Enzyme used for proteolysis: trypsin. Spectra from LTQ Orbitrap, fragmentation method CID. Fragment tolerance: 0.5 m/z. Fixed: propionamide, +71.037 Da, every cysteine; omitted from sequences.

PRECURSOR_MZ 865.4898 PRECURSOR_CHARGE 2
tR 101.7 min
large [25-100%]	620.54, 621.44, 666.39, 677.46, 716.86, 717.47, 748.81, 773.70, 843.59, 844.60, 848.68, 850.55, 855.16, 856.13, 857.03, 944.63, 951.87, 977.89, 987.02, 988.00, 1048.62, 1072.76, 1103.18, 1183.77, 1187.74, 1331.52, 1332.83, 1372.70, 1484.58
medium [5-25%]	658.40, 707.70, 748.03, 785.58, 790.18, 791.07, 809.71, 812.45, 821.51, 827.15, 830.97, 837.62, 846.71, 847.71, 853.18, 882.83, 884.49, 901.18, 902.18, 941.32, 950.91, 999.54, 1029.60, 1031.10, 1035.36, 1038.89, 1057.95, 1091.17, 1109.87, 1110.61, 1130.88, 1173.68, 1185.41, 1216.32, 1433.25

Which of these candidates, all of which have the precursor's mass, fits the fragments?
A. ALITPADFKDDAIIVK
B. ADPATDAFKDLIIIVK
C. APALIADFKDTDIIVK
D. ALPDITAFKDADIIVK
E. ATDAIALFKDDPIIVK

A, that is, ALITPADFKDDAIIVK. In terms of matched b and y ions, the counts are 11 for A, 2 for B, 1 for C, 6 for D and 2 for E.

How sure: 99%
Annotated peaks:
y12++ 666.39
y12+ 1331.52
y13++ 716.86
y7+ or y14++ 773.70
b11+ 1187.74
y9+ 1048.62
b10+ 1072.76
y6+ 658.40